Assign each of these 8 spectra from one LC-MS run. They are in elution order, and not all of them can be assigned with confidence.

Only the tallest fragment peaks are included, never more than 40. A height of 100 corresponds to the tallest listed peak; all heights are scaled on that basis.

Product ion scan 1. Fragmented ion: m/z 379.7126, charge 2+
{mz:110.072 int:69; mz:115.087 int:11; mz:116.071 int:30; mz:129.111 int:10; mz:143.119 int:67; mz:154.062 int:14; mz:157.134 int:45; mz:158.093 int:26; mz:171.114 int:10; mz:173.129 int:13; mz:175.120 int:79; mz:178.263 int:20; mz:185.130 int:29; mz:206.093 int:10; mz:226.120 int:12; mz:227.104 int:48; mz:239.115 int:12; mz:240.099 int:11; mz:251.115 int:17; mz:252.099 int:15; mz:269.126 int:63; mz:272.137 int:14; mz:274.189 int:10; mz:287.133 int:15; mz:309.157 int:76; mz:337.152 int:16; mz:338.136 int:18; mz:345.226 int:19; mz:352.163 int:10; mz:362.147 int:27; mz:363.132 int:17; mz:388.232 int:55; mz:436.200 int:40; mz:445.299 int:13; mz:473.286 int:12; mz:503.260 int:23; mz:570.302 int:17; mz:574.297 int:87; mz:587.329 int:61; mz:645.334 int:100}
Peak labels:
175.120,y1
388.232,y3
503.260,y4
574.297,y5
645.334,y6
185.130,b2
158.093,y1-17
272.137,y2-17
157.134,a2
Interpretation: IAADVNR, high, 90%
Theoretical neutral mass: 757.4083 Da

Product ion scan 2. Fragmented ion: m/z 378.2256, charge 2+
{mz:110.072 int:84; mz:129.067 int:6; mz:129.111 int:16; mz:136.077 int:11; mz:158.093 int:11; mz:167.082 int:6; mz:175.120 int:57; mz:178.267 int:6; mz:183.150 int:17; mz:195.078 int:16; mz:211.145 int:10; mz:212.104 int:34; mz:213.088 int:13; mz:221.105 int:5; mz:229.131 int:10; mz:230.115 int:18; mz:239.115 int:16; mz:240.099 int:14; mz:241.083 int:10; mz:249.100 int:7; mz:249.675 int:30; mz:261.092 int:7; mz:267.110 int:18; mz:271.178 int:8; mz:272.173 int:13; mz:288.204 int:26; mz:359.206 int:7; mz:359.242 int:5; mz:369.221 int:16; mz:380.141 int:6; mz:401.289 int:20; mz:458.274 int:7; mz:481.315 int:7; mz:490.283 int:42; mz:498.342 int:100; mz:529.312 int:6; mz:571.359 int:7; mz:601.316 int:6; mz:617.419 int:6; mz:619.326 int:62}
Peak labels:
175.120,y1
359.206,y3
458.274,y4
571.359,y5
158.093,y1-17
167.082,b2-18
369.221,precursor-18(2+)
Interpretation: SPIVPSR, moderate, 70%; alternatively another sequence or form, very low, 30%

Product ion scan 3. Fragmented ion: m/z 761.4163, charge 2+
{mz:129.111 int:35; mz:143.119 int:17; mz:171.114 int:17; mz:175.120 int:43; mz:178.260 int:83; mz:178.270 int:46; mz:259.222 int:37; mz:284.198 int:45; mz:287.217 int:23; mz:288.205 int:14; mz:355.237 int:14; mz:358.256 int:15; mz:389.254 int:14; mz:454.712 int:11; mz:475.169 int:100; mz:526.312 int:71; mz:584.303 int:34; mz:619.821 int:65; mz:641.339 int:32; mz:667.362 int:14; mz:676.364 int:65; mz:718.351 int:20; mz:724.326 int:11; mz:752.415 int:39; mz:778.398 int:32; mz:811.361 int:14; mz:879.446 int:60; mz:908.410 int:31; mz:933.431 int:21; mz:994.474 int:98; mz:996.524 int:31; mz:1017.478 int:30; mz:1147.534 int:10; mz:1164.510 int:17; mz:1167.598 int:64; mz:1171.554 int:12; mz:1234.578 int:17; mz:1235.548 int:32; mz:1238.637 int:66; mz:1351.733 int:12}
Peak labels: -
Interpretation: not identified

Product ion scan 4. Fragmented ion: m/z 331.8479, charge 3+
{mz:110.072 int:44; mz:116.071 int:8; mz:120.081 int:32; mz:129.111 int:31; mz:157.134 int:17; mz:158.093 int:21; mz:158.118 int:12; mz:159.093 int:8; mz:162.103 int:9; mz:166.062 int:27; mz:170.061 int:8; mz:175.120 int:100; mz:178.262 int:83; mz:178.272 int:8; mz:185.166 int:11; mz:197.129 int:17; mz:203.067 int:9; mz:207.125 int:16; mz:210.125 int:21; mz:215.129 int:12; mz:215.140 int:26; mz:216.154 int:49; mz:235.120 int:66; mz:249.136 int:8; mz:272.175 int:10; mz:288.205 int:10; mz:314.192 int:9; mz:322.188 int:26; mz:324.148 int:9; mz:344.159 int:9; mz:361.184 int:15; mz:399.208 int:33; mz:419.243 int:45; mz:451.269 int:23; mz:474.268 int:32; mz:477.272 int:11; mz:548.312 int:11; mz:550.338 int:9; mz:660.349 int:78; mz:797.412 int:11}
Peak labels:
175.120,y1
361.184,y3
474.268,y4
660.349,y5
797.412,y6
399.208,y6(2+)
197.129,b2
158.093,y1-17
344.159,y3-17
110.072,imm. H
159.093,imm. W
Interpretation: VPHWLGER, high, 95%
Theoretical neutral mass: 992.5192 Da

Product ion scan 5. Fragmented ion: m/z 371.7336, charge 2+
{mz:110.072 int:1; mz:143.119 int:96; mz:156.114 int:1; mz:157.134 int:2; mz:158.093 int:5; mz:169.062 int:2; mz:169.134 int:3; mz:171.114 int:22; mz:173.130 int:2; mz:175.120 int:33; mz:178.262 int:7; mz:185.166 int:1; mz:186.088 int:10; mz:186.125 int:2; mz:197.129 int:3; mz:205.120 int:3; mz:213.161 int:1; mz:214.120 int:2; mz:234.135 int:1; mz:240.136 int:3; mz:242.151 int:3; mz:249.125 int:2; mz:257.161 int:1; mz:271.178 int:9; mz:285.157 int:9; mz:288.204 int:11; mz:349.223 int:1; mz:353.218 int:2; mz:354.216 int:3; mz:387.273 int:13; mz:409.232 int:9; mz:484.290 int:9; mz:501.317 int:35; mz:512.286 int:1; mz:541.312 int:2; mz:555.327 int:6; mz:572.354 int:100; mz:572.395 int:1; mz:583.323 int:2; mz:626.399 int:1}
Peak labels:
175.120,y1
288.204,y2
387.273,y3
501.317,y4
572.354,y5
171.114,b2
242.151,b3
158.093,y1-17
271.178,y2-17
484.290,y4-17
555.327,y5-17
143.119,a2
185.166,int(VL-28)
186.088,int(AN)
186.125,int(NV-28)
213.161,int(VL)
214.120,int(NV)
285.157,int(ANV)
Interpretation: GLANVLR, high, 85%; alternatively another sequence or form, very low, 15%
Theoretical neutral mass: 741.4497 Da

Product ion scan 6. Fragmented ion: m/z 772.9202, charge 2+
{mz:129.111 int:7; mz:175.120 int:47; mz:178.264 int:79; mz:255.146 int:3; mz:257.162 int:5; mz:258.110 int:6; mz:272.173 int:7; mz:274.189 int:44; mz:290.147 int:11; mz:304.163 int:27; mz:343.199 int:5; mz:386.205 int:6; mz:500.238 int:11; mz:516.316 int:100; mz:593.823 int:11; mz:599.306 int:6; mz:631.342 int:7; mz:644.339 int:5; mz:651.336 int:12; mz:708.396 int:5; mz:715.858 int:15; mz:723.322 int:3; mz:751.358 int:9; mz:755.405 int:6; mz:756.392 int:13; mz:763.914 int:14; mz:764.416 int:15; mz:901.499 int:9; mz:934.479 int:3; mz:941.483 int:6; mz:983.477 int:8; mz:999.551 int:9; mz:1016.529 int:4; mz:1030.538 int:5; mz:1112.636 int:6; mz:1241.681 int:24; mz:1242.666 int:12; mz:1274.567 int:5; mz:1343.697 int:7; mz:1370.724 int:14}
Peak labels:
175.120,y1
304.163,y2
901.499,y7
1016.529,y8
644.339,b6
999.551,b9
1112.636,b10
1241.681,b11
1370.724,b12
1343.697,y11-17
763.914,precursor-18(2+)
764.416,precursor-18(2+) isotope
Interpretation: IATSRDELILEER, high, 95%
Theoretical neutral mass: 1543.8206 Da

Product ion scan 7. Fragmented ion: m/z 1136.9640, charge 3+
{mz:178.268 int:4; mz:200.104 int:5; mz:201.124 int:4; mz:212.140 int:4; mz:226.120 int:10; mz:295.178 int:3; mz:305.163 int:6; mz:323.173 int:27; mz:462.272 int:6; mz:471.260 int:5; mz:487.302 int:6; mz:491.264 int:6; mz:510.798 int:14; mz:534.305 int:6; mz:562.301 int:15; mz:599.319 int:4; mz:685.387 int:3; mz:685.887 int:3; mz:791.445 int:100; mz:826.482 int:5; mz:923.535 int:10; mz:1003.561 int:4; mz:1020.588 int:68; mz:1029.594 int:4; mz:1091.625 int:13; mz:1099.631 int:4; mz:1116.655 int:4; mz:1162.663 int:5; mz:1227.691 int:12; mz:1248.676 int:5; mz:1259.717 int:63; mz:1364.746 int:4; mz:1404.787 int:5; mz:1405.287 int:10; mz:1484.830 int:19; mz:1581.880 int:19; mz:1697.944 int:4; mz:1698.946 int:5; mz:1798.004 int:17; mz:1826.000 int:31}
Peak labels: -
Interpretation: not identified
Several fragments fit a peptide of similar m/z: SLAQAQPTPRPTPPIAAQPPQPAAPPPIEAAGLR, 3+, precursor 1136.30. Ions: b2 201.124, b5 471.260, y5 487.302, b6 599.319, y8 826.482, y9 923.535, y10 1020.588, y11 1091.625, y12 1162.663, b12 1248.676, y13 1259.717, y15 1484.830, y16 1581.880, b17 1697.944, b18 1826.000

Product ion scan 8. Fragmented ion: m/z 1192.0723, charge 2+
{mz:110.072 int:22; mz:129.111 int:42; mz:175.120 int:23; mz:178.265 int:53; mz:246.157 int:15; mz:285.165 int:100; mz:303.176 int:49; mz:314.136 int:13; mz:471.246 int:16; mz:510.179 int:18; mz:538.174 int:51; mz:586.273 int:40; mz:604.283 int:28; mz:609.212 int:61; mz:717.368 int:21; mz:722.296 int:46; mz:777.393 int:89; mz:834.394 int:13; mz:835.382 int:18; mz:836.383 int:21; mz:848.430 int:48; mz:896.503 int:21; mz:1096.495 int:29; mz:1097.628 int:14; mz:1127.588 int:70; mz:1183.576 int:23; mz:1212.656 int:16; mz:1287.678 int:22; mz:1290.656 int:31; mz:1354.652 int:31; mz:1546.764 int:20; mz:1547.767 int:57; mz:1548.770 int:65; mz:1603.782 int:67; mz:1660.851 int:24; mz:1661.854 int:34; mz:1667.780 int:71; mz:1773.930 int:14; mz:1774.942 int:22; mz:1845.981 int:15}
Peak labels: -
Interpretation: not identified

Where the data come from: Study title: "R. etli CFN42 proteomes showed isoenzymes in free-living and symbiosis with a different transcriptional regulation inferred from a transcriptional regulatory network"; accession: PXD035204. Species sampled: Rhizobium etli CFN 42. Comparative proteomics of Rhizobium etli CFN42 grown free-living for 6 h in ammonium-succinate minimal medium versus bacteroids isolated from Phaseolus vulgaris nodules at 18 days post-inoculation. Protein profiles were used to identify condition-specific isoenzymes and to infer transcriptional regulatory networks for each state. Sample details: strain: CFN42; material: bacteroids from root nodules; setting: symbiosis with Phaseolus vulgaris; time: 18 days post-inoculation. The protease here was trypsin. How were the spectra acquired? On LTQ, using HCD.